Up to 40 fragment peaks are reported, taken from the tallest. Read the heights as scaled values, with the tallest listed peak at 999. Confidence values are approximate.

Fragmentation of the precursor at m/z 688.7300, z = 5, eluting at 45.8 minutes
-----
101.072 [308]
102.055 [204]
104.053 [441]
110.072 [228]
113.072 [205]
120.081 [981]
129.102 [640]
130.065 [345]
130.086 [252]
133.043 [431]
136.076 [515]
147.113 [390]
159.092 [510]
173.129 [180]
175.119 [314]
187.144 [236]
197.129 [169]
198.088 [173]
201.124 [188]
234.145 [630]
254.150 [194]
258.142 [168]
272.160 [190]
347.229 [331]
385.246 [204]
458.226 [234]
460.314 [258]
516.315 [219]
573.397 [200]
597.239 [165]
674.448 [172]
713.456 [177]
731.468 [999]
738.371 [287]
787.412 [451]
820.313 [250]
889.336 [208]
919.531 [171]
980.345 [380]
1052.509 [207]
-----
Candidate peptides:
1. KEAESC[+57.0215]DC[+57.0215]LQGFQLTHSLGGGTGSGMGTLLLSK 0.45
2. KEAESC[+57.0215]DC[+57.0215]LQGFQLTHSLGGGTGSGMGTLLISK 0.45
Ion assignments (top candidate): 101.072 imm Q, 102.055 imm E, 104.053 imm M, 110.072 imm H, 120.081 imm F, 129.102 y1-H2O, 130.086 y1-NH3, 133.043 imm C(cam), 147.113 y1, 173.129 int SL-CO, 201.124 int SL, 234.145 y2, 254.150 int GTL-H2O, 258.142 b2, 272.160 int GTL, 347.229 y3, 385.246 int GTLL, 458.226 b4, 460.314 y4, 573.397 y5, 674.448 y6, 713.456 y7-H2O, 731.468 y7, 820.313 b7, 919.531 y9, 980.345 b8

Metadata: The biological source of the sample is Homo sapiens. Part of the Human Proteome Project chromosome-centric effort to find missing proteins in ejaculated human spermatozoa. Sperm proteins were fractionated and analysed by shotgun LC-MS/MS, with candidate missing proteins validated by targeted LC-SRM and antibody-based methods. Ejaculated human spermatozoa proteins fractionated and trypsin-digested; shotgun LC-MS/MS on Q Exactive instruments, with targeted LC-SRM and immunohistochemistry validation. Experimental condition: material: ejaculated spermatozoa. Proteolysis: trypsin. Fragmentation by HCD.